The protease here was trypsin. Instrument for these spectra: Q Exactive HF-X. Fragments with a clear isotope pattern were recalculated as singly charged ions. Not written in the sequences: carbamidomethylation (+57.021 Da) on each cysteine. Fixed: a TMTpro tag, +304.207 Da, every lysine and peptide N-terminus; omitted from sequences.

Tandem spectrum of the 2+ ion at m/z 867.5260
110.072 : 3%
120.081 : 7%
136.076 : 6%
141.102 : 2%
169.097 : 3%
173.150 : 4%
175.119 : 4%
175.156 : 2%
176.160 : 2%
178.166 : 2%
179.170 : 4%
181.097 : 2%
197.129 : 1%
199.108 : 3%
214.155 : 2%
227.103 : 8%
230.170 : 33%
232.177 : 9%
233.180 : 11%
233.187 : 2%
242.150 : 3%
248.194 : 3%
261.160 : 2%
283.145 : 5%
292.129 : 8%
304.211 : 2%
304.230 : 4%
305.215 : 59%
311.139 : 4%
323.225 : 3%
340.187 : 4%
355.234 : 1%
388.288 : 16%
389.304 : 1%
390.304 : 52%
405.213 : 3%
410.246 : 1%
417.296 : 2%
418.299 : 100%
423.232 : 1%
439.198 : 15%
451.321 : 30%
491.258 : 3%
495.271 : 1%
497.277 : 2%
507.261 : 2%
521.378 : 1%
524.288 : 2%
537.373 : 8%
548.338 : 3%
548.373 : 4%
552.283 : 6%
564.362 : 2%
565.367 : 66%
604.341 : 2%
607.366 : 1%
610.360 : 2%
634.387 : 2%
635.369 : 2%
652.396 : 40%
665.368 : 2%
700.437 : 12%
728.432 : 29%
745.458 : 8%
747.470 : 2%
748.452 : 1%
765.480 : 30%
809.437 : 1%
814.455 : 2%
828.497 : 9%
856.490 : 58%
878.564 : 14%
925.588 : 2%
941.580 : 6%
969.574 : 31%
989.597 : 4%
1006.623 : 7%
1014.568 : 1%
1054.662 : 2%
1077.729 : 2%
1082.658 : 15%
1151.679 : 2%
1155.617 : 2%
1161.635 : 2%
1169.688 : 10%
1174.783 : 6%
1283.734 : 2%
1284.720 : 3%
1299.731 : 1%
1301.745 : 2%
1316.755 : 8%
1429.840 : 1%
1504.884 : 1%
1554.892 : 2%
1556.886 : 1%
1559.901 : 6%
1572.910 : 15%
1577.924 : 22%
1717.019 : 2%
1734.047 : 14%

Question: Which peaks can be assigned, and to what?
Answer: y1 +K at 451.321 | y3 +SN at 652.396 | y4 +L at 765.480 | y5 +I at 878.564 | y6 +Q at 1006.623 | y8 +FY at 1316.755 | b1 +I at 418.299 | b2 +F at 565.367 | b3 +Y at 728.432 | b4 +Q at 856.490 | b5 +I at 969.574 | b6 +L at 1082.658 | b7 +S at 1169.688 | b8 +N at 1283.734 | y2-17 at 548.338 | y3-18 at 634.387 | y3-17 at 635.369 | y4-18 at 747.470 | y4-17 at 748.452 | y6-17 at 989.597 | y8-17 at 1299.731 | b7-18 at 1151.679 | a1 at 390.304 | a2 at 537.373 | a3 at 700.437 | a4 at 828.497 | a5 at 941.580 | a6 at 1054.662 | prec at 1734.047 | int. QI-28 at 214.155 | int. QI at 242.150 | int. FY-28 at 283.145 | int. YQ at 292.129 | int. FY at 311.139 | int. QIL at 355.234 | int. YQI at 405.213 | int. FYQ at 439.198 | int. FYQI at 552.283 | immonium F at 120.081 | immonium Y at 136.076 | whole tag at 305.215

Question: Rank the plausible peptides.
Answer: IFYQILSNK (99%)

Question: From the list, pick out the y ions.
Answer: y1, y3, y4, y5, y6 and y8.

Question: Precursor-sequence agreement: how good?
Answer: Theory gives m/z 867.5259; the error is then +0.1 ppm.

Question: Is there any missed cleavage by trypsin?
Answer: No missed sites.

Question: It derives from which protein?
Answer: Myosin-3 (MYH3, P11055), residues 286 to 294 (not unique: other genes encoding it, 3).